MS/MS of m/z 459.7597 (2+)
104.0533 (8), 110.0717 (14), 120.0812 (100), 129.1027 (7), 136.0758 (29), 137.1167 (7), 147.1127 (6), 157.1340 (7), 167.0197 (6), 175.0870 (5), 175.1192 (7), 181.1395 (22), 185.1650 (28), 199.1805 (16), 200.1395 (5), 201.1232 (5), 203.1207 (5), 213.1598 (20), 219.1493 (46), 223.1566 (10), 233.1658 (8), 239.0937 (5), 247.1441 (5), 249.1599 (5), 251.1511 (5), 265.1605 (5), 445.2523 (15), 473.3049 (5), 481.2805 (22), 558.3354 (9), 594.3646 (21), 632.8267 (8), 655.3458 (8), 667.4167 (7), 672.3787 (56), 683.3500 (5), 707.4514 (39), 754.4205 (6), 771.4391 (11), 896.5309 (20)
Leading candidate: FVNLYTR[Label:13C(6)] (0.99)
Monoisotopic mass: 917.5066 Da | Share of listed intensity explained: 49% | Backbone bonds with an ion: 4 of 6 | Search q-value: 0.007 | Source protein: Activating signal cointegrator 1 (TRIP4, Q15650) | Order not shown by the fragments: F1-V2, Y5-T6
Annotation:
mz,ion
181.1395,y1
445.2523,y3
558.3354,y4
672.3787,y5
247.1441,b2
265.1605,y2-NH3
655.3458,y5-NH3
754.4205,y6-NH3
219.1493,a2
120.0812,Imm-F
136.0758,Imm-Y

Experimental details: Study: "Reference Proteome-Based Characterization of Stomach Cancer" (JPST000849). The sample material stems from Homo sapiens. Cleaved with trypsin. Setup: Q Exactive, HCD.